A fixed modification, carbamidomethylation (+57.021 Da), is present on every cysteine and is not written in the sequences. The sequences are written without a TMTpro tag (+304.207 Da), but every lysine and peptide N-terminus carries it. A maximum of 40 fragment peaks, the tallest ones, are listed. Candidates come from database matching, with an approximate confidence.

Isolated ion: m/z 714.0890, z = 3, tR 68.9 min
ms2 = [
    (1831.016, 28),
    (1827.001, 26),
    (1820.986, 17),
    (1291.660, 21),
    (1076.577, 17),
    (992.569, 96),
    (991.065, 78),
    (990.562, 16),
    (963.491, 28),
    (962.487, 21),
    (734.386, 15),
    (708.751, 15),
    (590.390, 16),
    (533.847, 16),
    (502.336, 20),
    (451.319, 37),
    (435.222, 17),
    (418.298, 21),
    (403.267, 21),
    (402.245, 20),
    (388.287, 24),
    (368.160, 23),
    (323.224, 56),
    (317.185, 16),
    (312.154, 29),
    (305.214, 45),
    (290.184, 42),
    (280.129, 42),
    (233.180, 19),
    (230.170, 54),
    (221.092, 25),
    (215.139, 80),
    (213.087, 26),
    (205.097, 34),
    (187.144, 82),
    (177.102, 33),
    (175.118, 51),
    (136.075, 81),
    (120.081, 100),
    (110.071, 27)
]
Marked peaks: {"175.118": "y1", "402.245": "y3", "962.487": "y8", "418.298": "b1", "305.214": "tag ion"}
Matches:
- LKNTLTQTTENLR: 0.90
Elemental formula: C80[13C]14H164N22[15N]4O29 | Theoretical neutral mass: 2139.2509 Da | Precursor mass error: -2.7 ppm | Bond coverage: 4 of 12 | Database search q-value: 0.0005 | Protein: Desmoplakin (DSP, P15924) | Measured neutral mass: 2139.245 Da

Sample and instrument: The sample originates from Homo sapiens. The proteins underwent trypsin digestion. Peptides were fragmented with HCD and the spectra were recorded on Orbitrap Exploris 480.